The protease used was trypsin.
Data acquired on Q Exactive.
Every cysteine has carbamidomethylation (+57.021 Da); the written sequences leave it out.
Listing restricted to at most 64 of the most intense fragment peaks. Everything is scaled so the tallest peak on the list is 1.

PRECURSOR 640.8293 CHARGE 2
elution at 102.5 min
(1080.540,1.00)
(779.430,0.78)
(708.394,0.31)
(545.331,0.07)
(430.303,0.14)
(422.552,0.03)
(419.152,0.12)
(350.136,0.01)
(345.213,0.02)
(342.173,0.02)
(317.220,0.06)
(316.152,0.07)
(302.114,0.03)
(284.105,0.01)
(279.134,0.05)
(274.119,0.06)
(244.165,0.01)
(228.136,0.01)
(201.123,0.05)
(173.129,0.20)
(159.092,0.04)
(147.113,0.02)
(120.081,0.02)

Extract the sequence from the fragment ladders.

Converting the precursor at m/z 640.8293 (2+) to neutral mass gives 1279.644 Da.

The y-ion series, read from the C-terminus, with a start of 19.018 (water plus a proton):
y1 147.113: +128.095 = K
y3 317.220: +170.107 = a gap that may be A + V, or G + L/I (this step gives no order)
y4 430.303: +113.083 = L/I
y5 545.331: +115.028 = D
y6 708.394: +163.063 = Y
y7 779.430: +71.036 = A
y9 1080.540: +301.110 = a gap that may be D + W (this step gives no order)
Beyond the last y ion, up to the whole peptide (MH+): 200.11 = a gap that may be L/I + S, or T + V (this step gives no order)

b fragments, read from the N-terminus, starting with one proton (1.007):
b2 201.123: +200.116 = a gap that may be L/I + S, or T + V (this step gives no order)
b3 316.152: +115.029 = D

Joining the ladders at b 316.152 and y 779.430: 186.08 = W

From these steps alone: <gap 200.116>DWAYDL<gap 170.107>K. Mass does not tell L from I, so L stands for either.

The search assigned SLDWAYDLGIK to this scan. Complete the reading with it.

Gap 200.116 -> SL (200.116)
Gap 170.107 -> GI (170.106)
Calculated mass 1279.645 Da; observed 1279.644 Da.

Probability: 99%
Fragment ions: 1080.540 (y9), 779.430 (y7), 708.394 (y6), 173.129 (a2), 430.303 (y4), 316.152 (b3), 545.331 (y5), 317.220 (y3), 274.119 (int DW-CO), 201.123 (b2), 159.092 (imm(W)), 302.114 (int DW), 147.113 (y1), 350.136 (int AYD)